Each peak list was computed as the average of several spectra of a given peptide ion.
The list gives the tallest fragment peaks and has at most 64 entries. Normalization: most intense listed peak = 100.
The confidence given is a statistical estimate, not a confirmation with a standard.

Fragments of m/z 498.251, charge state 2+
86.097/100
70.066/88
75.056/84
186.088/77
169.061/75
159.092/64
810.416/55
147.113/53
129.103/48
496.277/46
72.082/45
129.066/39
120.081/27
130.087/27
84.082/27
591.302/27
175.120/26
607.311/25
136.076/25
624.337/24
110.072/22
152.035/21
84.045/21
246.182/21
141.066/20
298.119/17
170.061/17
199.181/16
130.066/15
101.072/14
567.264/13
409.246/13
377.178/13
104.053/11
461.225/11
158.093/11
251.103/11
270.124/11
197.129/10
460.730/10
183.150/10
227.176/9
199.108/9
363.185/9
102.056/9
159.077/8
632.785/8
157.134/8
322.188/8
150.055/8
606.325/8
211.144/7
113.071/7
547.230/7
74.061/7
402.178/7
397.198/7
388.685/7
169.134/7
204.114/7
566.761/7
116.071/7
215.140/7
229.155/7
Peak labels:
y1+: 147.113
y2+: 246.182
y3+: 409.246
y4+: 496.277
y5+: 624.337
y6+: 810.416
b2+: 186.088
y1-H2O+: 129.103
y1-NH3+: 130.087
y2-NH3+: 229.155
y5-H2O+: 606.325
y5-NH3+: 607.311
y6-NH3++: 397.198
y7-NH3++: 461.225
b2-NH3+: 169.061
a2+: 158.093
internal SY: 251.103
internal WQS: 402.178
imm(V): 72.082
imm(Q-NH3): 84.045
imm(K-NH3): 84.082
imm(Q): 101.072
imm(Y): 136.076
imm(W): 159.092
First choice: GQWQSYVK [confident]
Mods: none | Chemical formula: C46H66N12O13 | Calculated monoisotopic mass: 994.4872 Da | Matched intensity: 49%

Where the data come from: The sample under study is from Escherichia coli. Fragmented using HCD.